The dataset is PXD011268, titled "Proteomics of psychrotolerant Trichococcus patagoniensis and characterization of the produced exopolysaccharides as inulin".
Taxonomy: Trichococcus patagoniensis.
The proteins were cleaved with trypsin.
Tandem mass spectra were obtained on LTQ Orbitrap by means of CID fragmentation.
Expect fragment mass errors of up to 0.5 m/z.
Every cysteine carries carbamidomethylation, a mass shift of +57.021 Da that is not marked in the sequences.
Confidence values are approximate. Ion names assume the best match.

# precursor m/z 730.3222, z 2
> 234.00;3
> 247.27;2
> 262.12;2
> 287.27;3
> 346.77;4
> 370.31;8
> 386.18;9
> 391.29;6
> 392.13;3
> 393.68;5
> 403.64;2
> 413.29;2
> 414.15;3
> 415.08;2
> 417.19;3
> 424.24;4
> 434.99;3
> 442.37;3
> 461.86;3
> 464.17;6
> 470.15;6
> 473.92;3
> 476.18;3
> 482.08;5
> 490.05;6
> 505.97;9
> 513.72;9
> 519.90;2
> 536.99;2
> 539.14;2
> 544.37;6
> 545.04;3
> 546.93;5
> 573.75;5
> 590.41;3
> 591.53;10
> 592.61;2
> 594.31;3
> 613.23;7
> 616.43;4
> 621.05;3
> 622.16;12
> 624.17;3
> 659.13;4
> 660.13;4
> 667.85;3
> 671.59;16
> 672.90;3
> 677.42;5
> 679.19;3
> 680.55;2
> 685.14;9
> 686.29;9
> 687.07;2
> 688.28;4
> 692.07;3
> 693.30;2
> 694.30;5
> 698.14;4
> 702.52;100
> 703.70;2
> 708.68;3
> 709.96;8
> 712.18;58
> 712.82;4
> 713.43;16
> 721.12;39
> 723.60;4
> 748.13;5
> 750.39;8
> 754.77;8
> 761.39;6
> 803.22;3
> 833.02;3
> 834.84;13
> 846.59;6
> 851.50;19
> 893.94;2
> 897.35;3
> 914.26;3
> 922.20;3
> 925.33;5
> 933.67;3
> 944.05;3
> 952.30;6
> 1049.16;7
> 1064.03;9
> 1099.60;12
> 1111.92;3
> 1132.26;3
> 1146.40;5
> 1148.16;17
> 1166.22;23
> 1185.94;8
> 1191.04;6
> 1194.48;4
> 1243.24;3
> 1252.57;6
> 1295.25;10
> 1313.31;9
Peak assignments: y4 505.97, y5 +D 621.05, y6 +E 750.39, y7 +T 851.50, y8 +T 952.30, y9 +M(ox) 1099.60, y11^2+ +GS 622.16, b7 709.96, b11 1166.22, b12 +M(ox) 1313.31, b5-H2O 490.05, b7-H2O 692.07, b10-H2O 1049.16, b11-H2O 1148.16, b12-H2O 1295.25, p-H2O^2+ 721.12
Ranking: {"DTGSM(ox)TTEDLVM(ox)K": 0.99}
Theoretical neutral mass: 1458.6218 Da
Error: +5.5 ppm
Cleavages seen: 9 of 12
Protein match: PepF/M3 family oligoendopeptidase (C8U37_109111, A0A2T5IKJ4)
Neutral mass: 1458.630 Da